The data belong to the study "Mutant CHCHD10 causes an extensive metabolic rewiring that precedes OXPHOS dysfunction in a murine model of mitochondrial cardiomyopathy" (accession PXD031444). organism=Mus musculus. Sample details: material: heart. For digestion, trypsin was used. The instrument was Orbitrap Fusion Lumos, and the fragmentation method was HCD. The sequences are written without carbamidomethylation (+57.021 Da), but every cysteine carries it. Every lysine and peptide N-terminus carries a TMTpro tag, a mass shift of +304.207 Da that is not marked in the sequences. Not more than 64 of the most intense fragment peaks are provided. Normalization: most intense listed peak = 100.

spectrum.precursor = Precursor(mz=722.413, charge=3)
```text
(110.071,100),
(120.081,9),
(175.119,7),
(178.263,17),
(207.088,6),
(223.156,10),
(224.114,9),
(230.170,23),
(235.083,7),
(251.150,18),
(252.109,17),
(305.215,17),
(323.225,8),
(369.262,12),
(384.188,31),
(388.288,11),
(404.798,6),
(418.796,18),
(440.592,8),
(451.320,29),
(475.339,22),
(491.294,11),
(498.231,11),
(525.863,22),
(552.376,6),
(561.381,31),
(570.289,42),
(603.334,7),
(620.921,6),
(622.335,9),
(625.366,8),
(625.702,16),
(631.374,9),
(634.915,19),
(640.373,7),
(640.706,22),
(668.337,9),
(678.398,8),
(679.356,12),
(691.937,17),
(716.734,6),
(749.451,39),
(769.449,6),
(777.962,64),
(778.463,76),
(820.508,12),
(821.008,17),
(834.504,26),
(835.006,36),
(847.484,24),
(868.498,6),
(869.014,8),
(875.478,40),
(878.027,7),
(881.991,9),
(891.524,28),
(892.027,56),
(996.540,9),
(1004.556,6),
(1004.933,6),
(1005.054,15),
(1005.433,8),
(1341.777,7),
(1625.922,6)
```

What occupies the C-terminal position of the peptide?
Aspartate, written D.

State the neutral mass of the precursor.
2164.217 Da [(m/z − 1.00728) × 3].

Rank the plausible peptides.
- KVITAFNDGLNHLD (prob. 99%)

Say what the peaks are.
110.071 Imm-H, 120.081 Imm-F, 223.156 internal HL-CO, 224.114 internal NH-CO, 251.150 internal HL, 252.109 internal NH, 305.215 cleaved tag, 369.262 b1++, 384.188 y3, 418.796 b2++, 475.339 b3++, 498.231 y4, 525.863 b4++, 552.376 b5-H2O++, 561.381 b5++, 634.915 b6++, 668.337 y6, 691.937 b7++, 716.734 precursor-NH3+++, 749.451 b8++, 769.449 b9-NH3++, 777.962 b9++, 778.463 b9++ M+1, 834.504 b10++, 835.006 b10++ M+1, 891.524 b11++, 892.027 b11++ M+1

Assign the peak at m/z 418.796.
The annotation at m/z 418.796 is b2++, which stands for the first 2 residues (KV), charge 2+.

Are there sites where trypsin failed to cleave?
Count: 1. Location: after K1.